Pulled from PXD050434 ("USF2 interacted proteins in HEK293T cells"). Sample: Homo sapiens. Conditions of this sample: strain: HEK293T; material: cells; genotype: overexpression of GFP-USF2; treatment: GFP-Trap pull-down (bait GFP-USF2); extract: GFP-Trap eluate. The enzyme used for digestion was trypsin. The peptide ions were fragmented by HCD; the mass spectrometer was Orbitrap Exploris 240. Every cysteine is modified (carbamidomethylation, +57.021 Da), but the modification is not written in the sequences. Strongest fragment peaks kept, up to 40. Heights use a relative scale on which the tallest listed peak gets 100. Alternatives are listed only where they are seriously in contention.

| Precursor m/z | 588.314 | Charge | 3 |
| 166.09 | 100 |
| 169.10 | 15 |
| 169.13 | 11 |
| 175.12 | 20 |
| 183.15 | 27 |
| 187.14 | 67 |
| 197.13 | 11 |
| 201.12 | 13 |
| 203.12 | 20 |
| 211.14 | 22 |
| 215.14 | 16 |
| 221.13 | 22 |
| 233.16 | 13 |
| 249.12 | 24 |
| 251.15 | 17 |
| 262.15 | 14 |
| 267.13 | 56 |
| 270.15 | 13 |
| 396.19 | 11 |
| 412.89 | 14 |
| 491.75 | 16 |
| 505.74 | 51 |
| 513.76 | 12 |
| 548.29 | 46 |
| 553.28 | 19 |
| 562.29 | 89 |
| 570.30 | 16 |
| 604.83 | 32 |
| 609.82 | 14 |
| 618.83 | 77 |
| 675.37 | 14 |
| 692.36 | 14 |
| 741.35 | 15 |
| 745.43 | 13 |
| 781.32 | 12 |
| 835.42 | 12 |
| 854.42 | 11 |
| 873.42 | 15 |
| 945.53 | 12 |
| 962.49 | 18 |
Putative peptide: LPATLTDHHHLLFTF (prob. 85%) / something unlisted (prob. 15%)
Bond coverage: 6 of 14
Taxon: Homo sapiens
Observed mass: 1761.920 Da
Interpreted peaks: y1 166.09 | int. PA 169.10 | a2 183.15 | int. TL-CO 187.14 | int. TL-H2O 197.13 | b2 211.14 | int. TL 215.14 | y2-H2O 249.12 | int. HL 251.15 | y2 267.13 | int. PAT 270.15 | y3-H2O 396.19 | b10-H2O^2 553.28 | b10^2 562.29 | b11-H2O^2 609.82 | b11^2 618.83 | b12^2 675.37